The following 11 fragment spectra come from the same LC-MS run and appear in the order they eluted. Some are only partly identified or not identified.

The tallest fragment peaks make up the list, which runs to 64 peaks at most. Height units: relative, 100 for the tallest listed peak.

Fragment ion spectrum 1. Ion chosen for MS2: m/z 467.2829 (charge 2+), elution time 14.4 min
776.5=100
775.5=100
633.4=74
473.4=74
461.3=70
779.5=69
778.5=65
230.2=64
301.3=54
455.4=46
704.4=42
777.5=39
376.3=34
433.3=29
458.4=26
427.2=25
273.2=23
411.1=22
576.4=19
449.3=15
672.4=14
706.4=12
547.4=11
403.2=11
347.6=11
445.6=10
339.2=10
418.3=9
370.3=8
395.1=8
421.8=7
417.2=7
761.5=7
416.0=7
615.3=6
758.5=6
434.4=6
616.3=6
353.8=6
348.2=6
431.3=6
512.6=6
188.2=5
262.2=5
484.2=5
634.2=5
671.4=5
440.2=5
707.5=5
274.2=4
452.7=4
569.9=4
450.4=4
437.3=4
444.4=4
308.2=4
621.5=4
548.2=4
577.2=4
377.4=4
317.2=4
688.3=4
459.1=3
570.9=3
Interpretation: no confident match

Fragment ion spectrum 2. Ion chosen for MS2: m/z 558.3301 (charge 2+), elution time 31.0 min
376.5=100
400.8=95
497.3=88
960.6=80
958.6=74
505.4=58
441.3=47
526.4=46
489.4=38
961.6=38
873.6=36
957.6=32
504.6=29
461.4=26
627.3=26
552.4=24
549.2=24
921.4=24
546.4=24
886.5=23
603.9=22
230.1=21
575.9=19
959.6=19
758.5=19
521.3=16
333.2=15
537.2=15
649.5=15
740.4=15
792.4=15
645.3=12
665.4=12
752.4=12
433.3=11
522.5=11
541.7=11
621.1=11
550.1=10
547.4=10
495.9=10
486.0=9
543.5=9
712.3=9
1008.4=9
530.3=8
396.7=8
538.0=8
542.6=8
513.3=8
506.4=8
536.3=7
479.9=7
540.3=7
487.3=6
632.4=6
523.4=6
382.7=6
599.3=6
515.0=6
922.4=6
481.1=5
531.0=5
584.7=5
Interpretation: not identified

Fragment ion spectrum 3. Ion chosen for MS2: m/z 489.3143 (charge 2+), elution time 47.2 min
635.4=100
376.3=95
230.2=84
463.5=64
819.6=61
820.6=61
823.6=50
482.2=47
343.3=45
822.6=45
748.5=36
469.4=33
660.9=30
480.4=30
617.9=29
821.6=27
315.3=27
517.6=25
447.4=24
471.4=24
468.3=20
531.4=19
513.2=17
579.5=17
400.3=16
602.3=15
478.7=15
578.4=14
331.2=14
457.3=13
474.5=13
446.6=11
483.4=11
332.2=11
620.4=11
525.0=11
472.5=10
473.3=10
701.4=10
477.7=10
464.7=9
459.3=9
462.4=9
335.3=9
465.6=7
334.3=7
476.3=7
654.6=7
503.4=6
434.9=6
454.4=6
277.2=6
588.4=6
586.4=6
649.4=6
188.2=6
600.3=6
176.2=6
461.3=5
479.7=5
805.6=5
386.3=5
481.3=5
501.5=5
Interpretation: unassigned

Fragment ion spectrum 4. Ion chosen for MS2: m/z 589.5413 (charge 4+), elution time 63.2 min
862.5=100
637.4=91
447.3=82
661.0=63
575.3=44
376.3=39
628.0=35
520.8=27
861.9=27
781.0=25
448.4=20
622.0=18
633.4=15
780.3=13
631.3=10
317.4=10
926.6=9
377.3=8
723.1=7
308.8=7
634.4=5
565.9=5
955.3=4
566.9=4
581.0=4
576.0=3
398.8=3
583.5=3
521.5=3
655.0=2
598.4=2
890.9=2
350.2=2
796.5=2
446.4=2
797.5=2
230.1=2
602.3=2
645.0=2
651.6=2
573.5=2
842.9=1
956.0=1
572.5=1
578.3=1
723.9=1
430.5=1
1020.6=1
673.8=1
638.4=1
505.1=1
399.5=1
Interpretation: (+229.16)-GTFHDDRDDGVDYWAK(+229.16)
Certainty: 0.90
Modifications: a TMT 6/10/11-plex tag on the N-terminus and a TMT 6/10/11-plex tag on K16
Explained intensity: 65%
Cleavages seen: 5 of 15
Species: Homo sapiens
Ions assigned:
y1+ +K(+229.16): 376.3
y2+ +A: 447.3
y3+ +W: 633.4
y3++: 317.4
y4++ +Y: 398.8
b11++: 723.1
b12++ +D: 780.3
b13++ +Y: 861.9
b13+++: 575.3
b14++ +W: 955.3
b14+++: 637.4
b15+++ +A: 661.0
b12+++ or b7-H2O++: 520.8
b14-H2O+++ or b14-NH3+++: 631.3
y1+ isotope: 377.3
y2+ isotope: 448.4
y3+ isotope: 634.4

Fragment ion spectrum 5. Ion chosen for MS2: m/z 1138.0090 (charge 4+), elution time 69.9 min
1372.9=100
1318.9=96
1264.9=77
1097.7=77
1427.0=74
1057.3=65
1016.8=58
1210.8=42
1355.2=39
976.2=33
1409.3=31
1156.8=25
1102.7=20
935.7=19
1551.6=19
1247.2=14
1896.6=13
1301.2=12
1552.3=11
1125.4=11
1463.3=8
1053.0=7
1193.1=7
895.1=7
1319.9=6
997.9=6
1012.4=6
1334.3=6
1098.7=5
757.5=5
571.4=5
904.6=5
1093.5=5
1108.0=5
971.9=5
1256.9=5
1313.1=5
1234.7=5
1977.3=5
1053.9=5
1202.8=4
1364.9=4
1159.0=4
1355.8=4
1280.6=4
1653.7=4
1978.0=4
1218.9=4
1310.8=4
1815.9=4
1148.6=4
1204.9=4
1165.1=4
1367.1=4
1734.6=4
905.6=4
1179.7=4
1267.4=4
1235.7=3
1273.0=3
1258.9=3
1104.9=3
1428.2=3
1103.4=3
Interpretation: unknown

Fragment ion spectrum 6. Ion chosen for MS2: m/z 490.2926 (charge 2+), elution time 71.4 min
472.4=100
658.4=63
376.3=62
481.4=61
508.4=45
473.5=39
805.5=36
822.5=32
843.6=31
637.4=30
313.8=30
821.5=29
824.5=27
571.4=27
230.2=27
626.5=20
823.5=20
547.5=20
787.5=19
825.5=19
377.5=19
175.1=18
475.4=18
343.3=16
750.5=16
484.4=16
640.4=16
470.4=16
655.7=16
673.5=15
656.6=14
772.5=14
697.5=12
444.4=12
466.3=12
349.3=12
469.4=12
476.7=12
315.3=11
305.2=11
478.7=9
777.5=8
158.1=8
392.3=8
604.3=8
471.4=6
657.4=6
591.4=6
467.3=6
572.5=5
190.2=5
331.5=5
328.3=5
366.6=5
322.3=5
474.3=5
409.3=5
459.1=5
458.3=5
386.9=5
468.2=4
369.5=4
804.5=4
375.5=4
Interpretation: unassigned

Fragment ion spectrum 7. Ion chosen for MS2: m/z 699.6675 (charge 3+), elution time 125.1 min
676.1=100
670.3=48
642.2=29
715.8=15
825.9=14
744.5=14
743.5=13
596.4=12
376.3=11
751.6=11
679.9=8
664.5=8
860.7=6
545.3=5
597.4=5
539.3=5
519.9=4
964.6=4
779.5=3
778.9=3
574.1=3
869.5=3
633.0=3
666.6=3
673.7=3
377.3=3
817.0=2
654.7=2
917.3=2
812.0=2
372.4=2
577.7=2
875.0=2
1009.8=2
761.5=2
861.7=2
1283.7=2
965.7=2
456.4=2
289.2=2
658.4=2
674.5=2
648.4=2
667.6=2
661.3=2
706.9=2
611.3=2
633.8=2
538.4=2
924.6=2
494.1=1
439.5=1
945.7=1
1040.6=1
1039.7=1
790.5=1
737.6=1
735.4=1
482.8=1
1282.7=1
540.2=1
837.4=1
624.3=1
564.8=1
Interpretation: no reliable match

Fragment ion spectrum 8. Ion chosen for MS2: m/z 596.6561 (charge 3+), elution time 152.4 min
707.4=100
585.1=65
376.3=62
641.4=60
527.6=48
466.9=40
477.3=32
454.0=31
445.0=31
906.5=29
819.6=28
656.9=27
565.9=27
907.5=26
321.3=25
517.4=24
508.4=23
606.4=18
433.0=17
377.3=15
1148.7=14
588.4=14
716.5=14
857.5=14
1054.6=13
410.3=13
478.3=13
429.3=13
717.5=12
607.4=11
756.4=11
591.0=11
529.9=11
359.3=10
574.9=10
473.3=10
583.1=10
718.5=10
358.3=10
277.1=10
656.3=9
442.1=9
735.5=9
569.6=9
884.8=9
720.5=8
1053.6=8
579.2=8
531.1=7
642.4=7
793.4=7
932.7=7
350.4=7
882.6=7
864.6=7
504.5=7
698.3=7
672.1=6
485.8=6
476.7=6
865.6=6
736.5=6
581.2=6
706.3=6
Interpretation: (+229.16)-ESLM(+15.99)SLFEETK(+229.16)
Certainty: 0.98
Modifications: a TMT 6/10/11-plex tag on the N-terminus, oxidation on M4 and a TMT 6/10/11-plex tag on K11
Explained intensity: 35%
Cleavages seen: 8 of 10
Species: Homo sapiens
Ions assigned:
y1+ +K(+229.16): 376.3
y2+ +T: 477.3
y3+ +E: 606.4
y4+ +E: 735.5
y5+ +F: 882.6
y5++: 442.1
y9++: 672.1
b4+: 706.3
b5+ +S: 793.4
b6+ +L: 906.5
b6++: 454.0
b7+ +F: 1053.6
b7++: 527.6
b9++ +EE: 656.3
y1-H2O+: 358.3
y3-H2O+: 588.4
y5-H2O+: 864.6
b6-H2O++: 445.0
b8-H2O++: 583.1
b1+ or y1-NH3+: 359.3
precursor-H2O+++: 591.0
y1+ isotope: 377.3
y2+ isotope: 478.3

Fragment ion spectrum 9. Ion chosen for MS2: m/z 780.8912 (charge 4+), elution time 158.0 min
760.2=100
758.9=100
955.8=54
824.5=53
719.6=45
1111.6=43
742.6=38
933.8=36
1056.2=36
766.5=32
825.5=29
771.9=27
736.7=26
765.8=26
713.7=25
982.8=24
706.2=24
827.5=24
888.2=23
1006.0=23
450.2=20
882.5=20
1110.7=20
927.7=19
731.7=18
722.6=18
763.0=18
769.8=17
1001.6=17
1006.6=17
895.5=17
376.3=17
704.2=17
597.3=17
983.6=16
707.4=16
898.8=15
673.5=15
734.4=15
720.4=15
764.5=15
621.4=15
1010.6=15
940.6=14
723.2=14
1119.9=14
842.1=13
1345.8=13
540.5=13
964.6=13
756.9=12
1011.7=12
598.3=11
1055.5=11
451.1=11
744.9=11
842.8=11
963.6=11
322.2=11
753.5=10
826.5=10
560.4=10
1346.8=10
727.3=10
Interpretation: not identified

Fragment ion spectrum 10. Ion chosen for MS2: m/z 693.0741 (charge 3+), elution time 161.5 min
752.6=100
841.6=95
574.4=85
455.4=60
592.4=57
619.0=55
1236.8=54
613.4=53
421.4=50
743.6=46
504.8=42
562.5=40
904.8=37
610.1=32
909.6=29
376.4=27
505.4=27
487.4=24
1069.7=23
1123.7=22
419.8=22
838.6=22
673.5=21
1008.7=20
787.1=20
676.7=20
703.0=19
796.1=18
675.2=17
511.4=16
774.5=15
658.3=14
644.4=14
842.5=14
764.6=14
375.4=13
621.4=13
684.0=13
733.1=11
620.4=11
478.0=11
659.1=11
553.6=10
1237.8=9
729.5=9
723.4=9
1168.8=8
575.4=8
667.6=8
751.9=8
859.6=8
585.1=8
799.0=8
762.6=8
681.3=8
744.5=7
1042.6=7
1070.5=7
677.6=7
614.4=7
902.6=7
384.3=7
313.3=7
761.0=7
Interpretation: (+229.16)-EQWWLSLRLM(+15.99)LK(+229.16)
Certainty: 0.35
Ions assigned:
y1+ +K(+229.16): 376.4
y4++ +LM(+15.99)L: 375.4
y7++ +SLR: 553.6
y8++ +L: 610.1
y9++ +W: 703.0
y10++ +W: 796.1
b2+ +(+229.16)-EQ: 487.4
b3+ +W: 673.5
b4+ +W: 859.6
b4-H2O+: 841.6
b6-NH3+: 1042.6
b4-H2O+ isotope: 842.5

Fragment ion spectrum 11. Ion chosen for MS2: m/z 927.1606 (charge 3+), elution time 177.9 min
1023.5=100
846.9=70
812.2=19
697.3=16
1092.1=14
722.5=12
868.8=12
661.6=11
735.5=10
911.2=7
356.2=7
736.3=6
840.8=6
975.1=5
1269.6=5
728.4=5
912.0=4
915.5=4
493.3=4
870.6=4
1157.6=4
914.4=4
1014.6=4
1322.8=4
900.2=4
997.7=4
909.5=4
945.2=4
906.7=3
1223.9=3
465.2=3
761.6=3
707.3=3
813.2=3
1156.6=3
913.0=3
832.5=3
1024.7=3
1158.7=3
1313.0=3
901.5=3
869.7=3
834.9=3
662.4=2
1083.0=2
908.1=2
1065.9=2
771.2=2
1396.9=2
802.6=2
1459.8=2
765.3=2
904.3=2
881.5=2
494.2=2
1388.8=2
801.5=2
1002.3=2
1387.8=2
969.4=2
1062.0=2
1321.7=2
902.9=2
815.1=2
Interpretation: unassigned

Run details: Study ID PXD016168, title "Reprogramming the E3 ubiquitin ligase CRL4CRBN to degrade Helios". The sample was taken from Homo sapiens. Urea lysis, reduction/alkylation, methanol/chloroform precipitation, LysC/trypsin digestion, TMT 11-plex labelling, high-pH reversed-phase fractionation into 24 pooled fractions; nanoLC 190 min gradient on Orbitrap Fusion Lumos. Experimental condition: run type: fraction series; strain: Jurkat; material: cells; health: T-cell acute lymphoblastic leukemia cell line; time: 4 hours; tmt channels: vehicle (DMSO) x3, ALV1 1 µM, ALV2 1 µM; fraction: 15. For digestion, trypsin was used. The spectra come from Orbitrap Fusion Lumos, and fragmentation was by CID. Low-resolution MS/MS; allow 0.5 m/z on fragment masses.